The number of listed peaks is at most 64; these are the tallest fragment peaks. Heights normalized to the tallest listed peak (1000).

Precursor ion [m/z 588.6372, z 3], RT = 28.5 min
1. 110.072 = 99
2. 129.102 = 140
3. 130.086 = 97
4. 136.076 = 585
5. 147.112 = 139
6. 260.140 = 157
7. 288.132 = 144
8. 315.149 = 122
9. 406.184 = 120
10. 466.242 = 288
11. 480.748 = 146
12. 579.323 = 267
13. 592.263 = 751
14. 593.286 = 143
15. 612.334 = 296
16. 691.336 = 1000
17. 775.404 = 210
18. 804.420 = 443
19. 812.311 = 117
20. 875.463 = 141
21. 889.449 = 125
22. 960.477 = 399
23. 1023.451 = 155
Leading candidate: KTGEPVYNAIVWQCR (prob. 0.99)
Mods: none | Elemental formula: C79H122N22O22S | Theoretical neutral mass: 1762.8825 Da | Cleavages seen: 7 of 14 | Source protein: Glycerol kinase (glpK, A0A4P9C9B7) | Location: 92-106 | Organism: Eubacterium maltosivorans | Stretches of unproven order: K1-V6, Q13-R15
Interpreted peaks: y5 at 691.336 | y4 at 592.263 | imm Y at 136.076 | y6 at 804.420 | b9 at 960.477 | b6 at 612.334 | b7 at 775.404 | b9++ at 480.748 | y7 at 875.463 | b8 at 889.449 | y3 at 406.184

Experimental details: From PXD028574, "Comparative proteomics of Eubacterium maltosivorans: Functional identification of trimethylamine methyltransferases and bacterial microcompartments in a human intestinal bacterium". Sample organism: Eubacterium maltosivorans. The sample: material: cells; medium: basal medium with 2.5 g/L peptone and 2.5 g/L yeast extract; treatment: betaine; dose: 20 mM; time: late exponential phase. Proteins were proteolysed with trypsin. Which instrument and fragmentation? Orbitrap Exploris 480 and HCD.